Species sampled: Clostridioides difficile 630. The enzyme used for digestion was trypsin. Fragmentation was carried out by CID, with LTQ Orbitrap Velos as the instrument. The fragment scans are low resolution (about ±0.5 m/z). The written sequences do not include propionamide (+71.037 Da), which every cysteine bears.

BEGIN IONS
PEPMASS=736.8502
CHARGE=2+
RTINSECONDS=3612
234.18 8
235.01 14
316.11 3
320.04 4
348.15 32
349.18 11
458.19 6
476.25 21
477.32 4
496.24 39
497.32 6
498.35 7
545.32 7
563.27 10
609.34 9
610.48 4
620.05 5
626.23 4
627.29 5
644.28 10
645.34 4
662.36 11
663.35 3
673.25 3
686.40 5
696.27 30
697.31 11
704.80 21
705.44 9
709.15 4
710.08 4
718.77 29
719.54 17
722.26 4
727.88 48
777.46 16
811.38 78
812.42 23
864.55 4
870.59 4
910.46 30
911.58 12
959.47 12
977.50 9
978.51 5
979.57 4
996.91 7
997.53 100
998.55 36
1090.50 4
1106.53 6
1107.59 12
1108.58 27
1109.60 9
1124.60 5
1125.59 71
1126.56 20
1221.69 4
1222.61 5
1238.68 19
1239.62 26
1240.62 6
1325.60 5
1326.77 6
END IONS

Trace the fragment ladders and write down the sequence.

Charge 2+ and m/z 736.8502 put the neutral mass of the precursor at 1471.686 Da.

y ions, from the C-terminus, starting at water plus a proton (19.018):
y2 234.18: +215.16 = tentatively K/Q + S, or N + T, order unknown
y3 349.18: +115.00 = D
y4 496.24: +147.06 = F
y5 609.34: +113.10 = L/I
y6 696.27: +86.93 = S
y7 811.38: +115.11 = D
y8 910.46: +99.08 = V
y9 997.53: +87.07 = S
y10 1125.59: +128.06 = K/Q
y11 1238.68: +113.09 = L/I
y12 1325.60: +86.92 = S
MH+ - last y ion: 147.09 = perhaps F, or M(+15.99)

Take a proton (1.007) as the start and read the b series from the N-terminus:
b2 235.01: +234.00 = tentatively A + Y, or F + S, or H + P, or M(+15.99) + S, order unknown
b3 348.15: +113.14 = L/I
b4 476.25: +128.10 = K/Q
b5 563.27: +87.02 = S
b6 662.36: +99.09 = V
b7 777.46: +115.10 = D
b8 864.55: +87.09 = S
b9 977.50: +112.95 = L/I
b10 1124.60: +147.10 = F
b11 1239.62: +115.02 = D
Interval from the last b ion to the full peptide (MH+ less H2O): 215.06 = tentatively K/Q + S, or N + T, order unknown

The steps fix <gap 147.09>SL(K/Q)SVDSLFD<gap 215.16>, where a mass stands for residues that they leave open. L = Leu or Ile.

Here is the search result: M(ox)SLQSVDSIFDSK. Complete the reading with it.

- M(ox): calculated 147.035, observed 147.09
- SK: calculated 215.127, observed 215.16
The whole peptide comes to 1471.686 Da, against 1471.686 measured.

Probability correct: 0.99
Explained peaks:
ion	m/z
y2	234.18
b2	235.01
a3	320.04
b3	348.15
y3	349.18
b4-H2O	458.19
b4	476.25
b4 M+1	477.32
y4	496.24
y4 M+1	497.32
b5-H2O	545.32
b5	563.27
y5	609.34
y5 M+1	610.48
y11++	620.05
b6-H2O	644.28
b6	662.36
y6	696.27
y6 M+1	697.31
parent-H2O++	727.88
b7	777.46
y7	811.38
y7 M+1	812.42
b8	864.55
y8	910.46
y8 M+1	911.58
b9-H2O	959.47
b9	977.50
b9 M+1	978.51
y9	997.53
y9 M+1	998.55
b10-H2O	1106.53
y10-H2O or b10-NH3	1107.59
y10-NH3	1108.58
y10-NH3 M+1	1109.60
b10	1124.60
y10	1125.59
y10 M+1	1126.56
b11-NH3	1222.61
y11	1238.68
b11	1239.62
b11 M+1	1240.62
y12	1325.60